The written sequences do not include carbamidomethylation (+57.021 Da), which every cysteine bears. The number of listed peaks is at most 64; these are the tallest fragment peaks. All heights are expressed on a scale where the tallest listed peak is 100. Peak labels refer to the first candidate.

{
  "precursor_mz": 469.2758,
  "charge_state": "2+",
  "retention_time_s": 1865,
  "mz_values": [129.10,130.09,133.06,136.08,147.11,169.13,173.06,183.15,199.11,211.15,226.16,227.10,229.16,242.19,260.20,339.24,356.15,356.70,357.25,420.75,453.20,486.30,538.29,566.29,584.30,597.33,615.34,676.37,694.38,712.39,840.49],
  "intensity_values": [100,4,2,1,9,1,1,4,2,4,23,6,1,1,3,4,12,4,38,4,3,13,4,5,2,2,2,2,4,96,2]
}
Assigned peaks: 129.10: y1-H2O; 130.09: y1-NH3; 147.11: y1; 183.15: internal PL-CO; 199.11: internal PE-CO; 211.15: internal PL; 226.16: b2; 227.10: internal PE; 242.19: y2-H2O; 260.20: y2; 339.24: y3-H2O; 356.15: internal PEE; 356.70: y6(2+); 357.25: y3; 420.75: y7(2+); 453.20: internal PEEP; 486.30: y4; 566.29: internal PEEPL; 597.33: y5-H2O; 615.34: y5; 694.38: y6-H2O; 712.39: y6; 840.49: y7
First choice: PKPEEPLK (confidence 99%)
Monoisotopic mass: 936.5280 Da; Error: +9.6 ppm; Species: Homo sapiens; Order not shown by the fragments: none

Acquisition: Material from Homo sapiens was analysed. Method used for fragmentation: HCD.